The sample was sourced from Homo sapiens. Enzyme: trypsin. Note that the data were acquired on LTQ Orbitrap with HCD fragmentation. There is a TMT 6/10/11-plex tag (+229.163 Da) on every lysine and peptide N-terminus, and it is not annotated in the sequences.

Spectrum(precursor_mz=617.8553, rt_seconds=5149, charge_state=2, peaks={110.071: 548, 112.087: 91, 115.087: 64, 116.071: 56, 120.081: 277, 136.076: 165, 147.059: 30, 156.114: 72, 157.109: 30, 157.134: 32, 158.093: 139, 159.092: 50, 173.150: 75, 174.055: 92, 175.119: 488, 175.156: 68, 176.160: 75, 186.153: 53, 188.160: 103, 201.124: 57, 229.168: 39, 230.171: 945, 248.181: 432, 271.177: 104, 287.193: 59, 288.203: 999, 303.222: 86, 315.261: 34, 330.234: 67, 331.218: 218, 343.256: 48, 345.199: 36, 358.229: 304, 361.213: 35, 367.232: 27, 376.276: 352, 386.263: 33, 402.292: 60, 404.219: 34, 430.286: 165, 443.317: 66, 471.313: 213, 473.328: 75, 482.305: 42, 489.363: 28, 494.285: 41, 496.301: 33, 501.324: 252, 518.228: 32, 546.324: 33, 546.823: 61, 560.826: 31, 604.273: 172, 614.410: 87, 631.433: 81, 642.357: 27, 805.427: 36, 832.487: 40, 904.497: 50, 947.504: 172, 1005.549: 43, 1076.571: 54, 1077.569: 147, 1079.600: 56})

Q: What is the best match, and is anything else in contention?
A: ISPFASDIR (confidence 98%)

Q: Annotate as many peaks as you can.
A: 112.087 -> R-NH3 immonium; 120.081 -> F immonium; 157.109 -> y1-H2O; 158.093 -> y1-NH3; 175.119 -> y1; 230.171 -> intact tag; 271.177 -> y2-NH3; 288.203 -> y2; 315.261 -> a1; 343.256 -> b1; 402.292 -> a2; 430.286 -> b2; 518.228 -> int. PFASD; 805.427 -> y7; 947.504 -> b7

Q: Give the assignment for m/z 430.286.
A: m/z 430.286 = b2; the first 2 residues (IS), charge 1+.

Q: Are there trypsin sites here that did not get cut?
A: No.

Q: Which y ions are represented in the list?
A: y1, y2 and y7.